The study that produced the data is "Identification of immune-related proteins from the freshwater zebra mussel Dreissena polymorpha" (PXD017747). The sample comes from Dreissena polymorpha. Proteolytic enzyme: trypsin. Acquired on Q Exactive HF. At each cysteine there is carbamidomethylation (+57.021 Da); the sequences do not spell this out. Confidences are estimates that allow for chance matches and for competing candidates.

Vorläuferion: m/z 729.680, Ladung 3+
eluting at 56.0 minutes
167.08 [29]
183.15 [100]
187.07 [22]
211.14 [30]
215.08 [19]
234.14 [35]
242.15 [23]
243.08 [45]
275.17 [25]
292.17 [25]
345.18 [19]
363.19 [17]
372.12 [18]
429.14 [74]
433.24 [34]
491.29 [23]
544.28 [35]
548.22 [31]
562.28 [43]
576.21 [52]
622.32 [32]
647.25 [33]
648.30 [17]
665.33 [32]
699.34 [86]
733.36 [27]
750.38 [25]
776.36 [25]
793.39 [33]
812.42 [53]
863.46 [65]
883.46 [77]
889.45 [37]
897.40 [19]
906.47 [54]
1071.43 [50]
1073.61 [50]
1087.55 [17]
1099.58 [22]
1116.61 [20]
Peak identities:
  234.14 y2
  292.17 b2
  345.18 y3-18
  363.19 y3
  648.30 y5-17
  665.33 y5
  776.36 y6-17
  793.39 y6
  889.45 y7-17
  906.47 y7
  1071.43 b9
  1099.58 y9-17
  1116.61 y9
Best hit: YKLGSDCSCPILQMK(carb)ESK
How sure: doubtful
Other possibilities: none close
Neutral mass: 2186.018 Da